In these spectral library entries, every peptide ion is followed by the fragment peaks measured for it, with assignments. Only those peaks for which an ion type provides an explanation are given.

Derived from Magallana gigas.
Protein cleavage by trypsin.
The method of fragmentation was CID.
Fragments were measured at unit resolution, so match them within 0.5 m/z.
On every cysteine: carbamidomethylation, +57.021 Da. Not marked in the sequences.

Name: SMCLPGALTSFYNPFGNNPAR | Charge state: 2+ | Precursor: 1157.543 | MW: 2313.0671
# mz | RelativeIntensity (%) | annotation
457.28 | 7 | y4
492.25 | 6 | b4
628.38 | 13 | y6
699.35 | 4 | b7-H2O
717.39 | 6 | b7
812.52 | 5 | b8-H2O
830.37 | 10 | b8
872.50 | 66 | y8
873.46 | 24 | y8 M+1
912.19 | 100 | y17++
913.61 | 9 | b9-H2O
931.31 | 10 | b9
968.73 | 16 | y18++
986.51 | 32 | y9
987.51 | 21 | y9 M+1
1048.64 | 7 | y19++
1131.60 | 7 | y10-H2O
1149.62 | 21 | y10
1150.58 | 10 | y10 M+1
1296.60 | 16 | y11
1297.67 | 9 | y11 M+1
1310.67 | 5 | b12-H2O
1311.80 | 5 | b12-H2O M+1
1328.62 | 11 | b12
1329.60 | 9 | b12 M+1
1383.68 | 34 | y12
1384.71 | 16 | y12 M+1
1424.57 | 5 | b13-H2O
1425.76 | 6 | b13-NH3
1442.69 | 16 | b13
1443.67 | 14 | b13 M+1
1484.72 | 31 | y13
1485.72 | 18 | y13 M+1
1597.82 | 19 | y14
1598.78 | 14 | y14 M+1
1822.93 | 39 | y17
1823.93 | 31 | y17 M+1
1858.06 | 5 | b17
//
Confidence in the match: very strong

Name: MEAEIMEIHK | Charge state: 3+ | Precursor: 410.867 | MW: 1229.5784
# mz | RelativeIntensity (%) | annotation
199.23 | 14 | y3++
233.14 | 6 | a2
261.20 | 10 | b2
385.82 | 7 | y6++
405.13 | 100 | precursor-H2O+++
485.94 | 61 | y8++
526.33 | 9 | y4
527.36 | 4 | y4 M+1
541.44 | 24 | y9-H2O++
550.47 | 67 | y9++
574.32 | 5 | b5
657.39 | 4 | y5
//
Confidence in the match: very strong

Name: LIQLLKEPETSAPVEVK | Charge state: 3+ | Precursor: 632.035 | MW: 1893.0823
# mz | RelativeIntensity (%) | annotation
227.26 | 13 | b2
355.27 | 24 | b3
415.86 | 12 | y8++
468.35 | 15 | b4 or b8++
556.76 | 68 | y15+++
571.36 | 47 | y5
581.36 | 25 | b5
583.40 | 21 | b10++
593.53 | 18 | y11++
642.41 | 16 | y6
657.54 | 45 | y12++
713.78 | 47 | y13++
729.44 | 20 | y7
770.63 | 81 | y14++
830.47 | 17 | y8
834.36 | 100 | y15++
838.54 | 23 | b7
//
Confidence in the match: very strong

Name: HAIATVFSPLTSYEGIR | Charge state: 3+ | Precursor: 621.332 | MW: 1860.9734
# mz | RelativeIntensity (%) | annotation
345.32 | 13 | y3
405.35 | 14 | b8-H2O++
414.38 | 28 | b8++
453.88 | 27 | b9-H2O++
474.31 | 17 | y4
518.40 | 100 | y9++
552.68 | 7 | y10-H2O++
561.96 | 26 | y10++
569.97 | 39 | b11++
575.30 | 9 | b6-H2O
593.35 | 30 | b6
594.31 | 11 | b6 M+1
604.45 | 46 | b12-H2O++
635.48 | 11 | y11++
637.29 | 30 | y5
638.34 | 9 | y5 M+1
724.31 | 34 | y6
725.41 | 13 | y6 M+1
740.40 | 25 | b7
741.49 | 10 | b7 M+1
759.55 | 23 | b14++
825.38 | 34 | y7
826.44 | 13 | y7 M+1
827.39 | 46 | b8 or y15++
844.55 | 29 | b16++
938.49 | 8 | y8
1035.45 | 16 | y9
1036.54 | 12 | y9 M+1
//
Confidence in the match: very strong

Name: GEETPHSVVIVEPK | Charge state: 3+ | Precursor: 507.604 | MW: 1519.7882
# mz | RelativeIntensity (%) | annotation
187.05 | 9 | b2
472.37 | 11 | y4
488.92 | 32 | y13+++
495.38 | 21 | y9-H2O++
496.11 | 12 | b5-H2O or y9-NH3++
552.69 | 10 | y10++
585.27 | 8 | y5
603.28 | 12 | y11++
659.01 | 25 | y12-H2O++
668.03 | 100 | y12++
684.44 | 6 | y6
685.48 | 3 | y6 M+1
//
Confidence in the match: very strong